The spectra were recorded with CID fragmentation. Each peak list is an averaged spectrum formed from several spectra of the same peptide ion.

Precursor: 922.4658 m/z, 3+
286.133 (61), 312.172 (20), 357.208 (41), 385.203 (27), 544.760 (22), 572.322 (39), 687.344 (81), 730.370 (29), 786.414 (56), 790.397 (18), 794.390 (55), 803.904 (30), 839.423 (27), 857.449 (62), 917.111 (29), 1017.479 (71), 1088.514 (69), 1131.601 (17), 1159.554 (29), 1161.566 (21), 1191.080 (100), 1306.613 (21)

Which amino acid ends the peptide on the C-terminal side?
R = arginine.

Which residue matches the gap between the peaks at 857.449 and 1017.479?
Subtraction gives 160.030, which matches the residue mass of cysteine (C) with carbamidomethylation (160.031).

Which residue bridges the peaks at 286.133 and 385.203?
The two peaks differ by 99.070; this matches valine (V), residue mass 99.068.

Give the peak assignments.
312.17 (y2 +HR), 572.32 (y4 +FL), 687.34 (y5 +D), 786.41 (y6 +V), 857.45 (y7 +A), 1017.48 (y8 +C(cam)), 1088.51 (y9 +A), 544.76 (y9++), 1159.55 (y10 +A), 1306.61 (y11 +F), 1191.08 (y21++), 286.13 (b3 +GLD), 385.20 (b4 +V), 1131.60 (b11), 730.37 (b14++ +QAE), 803.90 (b15++ +F), 839.42 (b16++ +A), 357.21 (a4)

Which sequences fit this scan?
GLDVPNVSHVIQAEFAAC(cam)AVDFLHR
Reliability: near certain, 99%
Also possible: none

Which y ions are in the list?
y2, y4, y5, y6, y7, y8, y9, y10, y11 and y21.

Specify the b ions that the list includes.
b3, b4, b11, b14, b15 and b16.